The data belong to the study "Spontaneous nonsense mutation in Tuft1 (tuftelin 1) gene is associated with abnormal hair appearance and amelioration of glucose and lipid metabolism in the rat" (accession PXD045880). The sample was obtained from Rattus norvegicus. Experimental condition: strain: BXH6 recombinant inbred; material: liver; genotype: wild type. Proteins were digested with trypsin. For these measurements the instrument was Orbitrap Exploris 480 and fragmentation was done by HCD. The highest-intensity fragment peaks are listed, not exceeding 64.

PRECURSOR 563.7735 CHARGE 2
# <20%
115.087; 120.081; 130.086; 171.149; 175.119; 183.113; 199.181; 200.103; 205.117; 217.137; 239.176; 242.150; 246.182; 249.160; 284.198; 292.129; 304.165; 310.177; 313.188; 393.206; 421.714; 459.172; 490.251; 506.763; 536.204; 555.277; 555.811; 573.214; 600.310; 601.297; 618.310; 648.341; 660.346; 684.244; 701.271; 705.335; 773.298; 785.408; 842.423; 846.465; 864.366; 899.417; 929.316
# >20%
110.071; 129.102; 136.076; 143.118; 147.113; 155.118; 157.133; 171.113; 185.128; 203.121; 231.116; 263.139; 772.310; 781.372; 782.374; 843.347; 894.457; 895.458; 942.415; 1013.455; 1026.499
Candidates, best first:
* IAVAAQNC[Methylthio]YK, 99%
Modified residues: methylthio (MMTS) blocking on C8
Formula: C48H79N13O14S2
Theoretical neutral mass: 1125.5311 Da
Backbone bonds with an ion: 9 of 9
Peak assignments:
147.113 → y1
310.177 → y2
459.172 → y3
573.214 → y4
701.271 → y5
772.310 → y6
843.347 → y7
942.415 → y8
1013.455 → y9
185.128 → b2
284.198 → b3
129.102 → y1-H2O
130.086 → y1-NH3
684.244 → y5-NH3
157.133 → a2
242.150 → internal AVA
313.188 → internal AVAA
136.076 → imm. Y
Probably mixed in: VMIYQDEVK, charge 2, m/z 562.79; its peaks: b2 231.116, y2 246.182, y4 490.251, y5 618.310, y6 781.372, y7 894.457